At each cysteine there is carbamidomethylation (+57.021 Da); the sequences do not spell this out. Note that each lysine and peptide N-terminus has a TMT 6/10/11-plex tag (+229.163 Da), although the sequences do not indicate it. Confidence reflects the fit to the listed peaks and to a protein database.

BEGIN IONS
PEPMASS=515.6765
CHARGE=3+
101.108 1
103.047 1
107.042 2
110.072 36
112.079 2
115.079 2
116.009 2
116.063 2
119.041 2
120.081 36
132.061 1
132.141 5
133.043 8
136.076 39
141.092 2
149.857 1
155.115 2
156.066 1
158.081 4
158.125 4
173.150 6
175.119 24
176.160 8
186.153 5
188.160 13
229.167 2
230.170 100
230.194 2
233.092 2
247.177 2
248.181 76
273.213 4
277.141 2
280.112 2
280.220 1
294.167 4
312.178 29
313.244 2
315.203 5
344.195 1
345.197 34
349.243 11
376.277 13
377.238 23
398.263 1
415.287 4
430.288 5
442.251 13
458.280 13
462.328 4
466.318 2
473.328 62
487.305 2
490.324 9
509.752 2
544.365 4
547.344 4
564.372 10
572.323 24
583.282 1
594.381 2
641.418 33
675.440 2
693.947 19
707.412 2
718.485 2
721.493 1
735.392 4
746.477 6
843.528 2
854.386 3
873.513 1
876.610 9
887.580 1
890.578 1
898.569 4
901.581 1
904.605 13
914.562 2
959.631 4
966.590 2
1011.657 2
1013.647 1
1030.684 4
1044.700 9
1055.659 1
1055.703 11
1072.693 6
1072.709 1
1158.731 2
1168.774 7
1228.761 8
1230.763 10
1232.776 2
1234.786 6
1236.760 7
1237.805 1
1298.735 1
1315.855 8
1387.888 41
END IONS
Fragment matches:
mz,ion
376.277,y1
473.328,y2
544.365,y3
641.418,y4
1055.703,y6
1168.774,y7
377.238,b1
490.324,b2
547.344,b3
904.605,b4
1072.693,b6
887.580,b4-17
1055.659,b6-17
349.243,a1
462.328,a2
876.610,a4
1044.700,a6
120.081,imm F
230.170,intact tag
Candidate: FIGKPAPK
Estimated probability: 99%
Runners-up: none in contention
Formula: C66[13C]12H128N13[15N]3O15
Calculated monoisotopic mass: 1544.0059 Da
Bond coverage: 7 of 7
Residues the ladder does not order: none

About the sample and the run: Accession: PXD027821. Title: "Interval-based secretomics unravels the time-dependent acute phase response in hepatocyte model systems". The analysed material came from Homo sapiens. Sample details: material: secretome (cell culture supernatant). The digest was prepared with trypsin. Instrument used: Q Exactive.